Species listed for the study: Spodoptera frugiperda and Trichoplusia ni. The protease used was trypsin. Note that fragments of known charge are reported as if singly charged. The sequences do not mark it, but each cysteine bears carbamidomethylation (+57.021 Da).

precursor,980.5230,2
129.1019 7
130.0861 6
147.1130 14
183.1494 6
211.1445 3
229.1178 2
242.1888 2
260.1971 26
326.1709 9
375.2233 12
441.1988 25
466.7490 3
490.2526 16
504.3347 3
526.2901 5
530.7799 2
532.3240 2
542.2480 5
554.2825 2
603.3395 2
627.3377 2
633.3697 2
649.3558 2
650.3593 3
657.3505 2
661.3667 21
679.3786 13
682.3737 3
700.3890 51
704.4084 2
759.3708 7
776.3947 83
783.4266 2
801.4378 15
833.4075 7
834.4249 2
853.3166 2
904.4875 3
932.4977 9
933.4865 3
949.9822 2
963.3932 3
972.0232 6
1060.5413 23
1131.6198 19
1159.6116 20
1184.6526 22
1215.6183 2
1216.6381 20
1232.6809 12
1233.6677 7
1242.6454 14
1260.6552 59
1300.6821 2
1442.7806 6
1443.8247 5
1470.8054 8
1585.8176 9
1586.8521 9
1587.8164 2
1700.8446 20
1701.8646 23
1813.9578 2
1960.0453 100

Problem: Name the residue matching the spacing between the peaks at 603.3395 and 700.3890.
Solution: The observed gap, 97.0495, agrees with the residue mass of proline (P), 97.0528.

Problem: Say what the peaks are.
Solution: y1 (147.1130); y2 (260.1971); y3 (375.2233); y4 (490.2526); y5 (603.3395); y6 (700.3890); y7 (801.4378); y11 (1184.6526); b4 (532.3240); b5 (661.3667); b6 (776.3947); b7 (833.4075); b8 (932.4977); b8²⁺ (466.7490); b9 (1060.5413); b9²⁺ (530.7799); b10 (1159.6116); b11 (1260.6552); b13 (1470.8054); b14 (1585.8176); b15 (1700.8446); b16 (1813.9578); y1-H2O (129.1019); y1-NH3 (130.0861); y2-H2O (242.1888); y6-H2O (682.3737); y7-H2O (783.4266); b6-NH3 (759.3708); b11-H2O (1242.6454); a5 (633.3697); a8 (904.4875); a10 (1131.6198); precursor-NH3²⁺ (972.0232); precursor (1960.0453); internal-PI-CO (183.1494); internal-PI (211.1445); internal-VE (229.1178); internal-PID (326.1709); internal-PIDD (441.1988); internal-PIDDL (554.2825)

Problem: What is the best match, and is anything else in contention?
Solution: RLYVEN[Deamidated]GVQVTPIDDLK
Confidence: 99%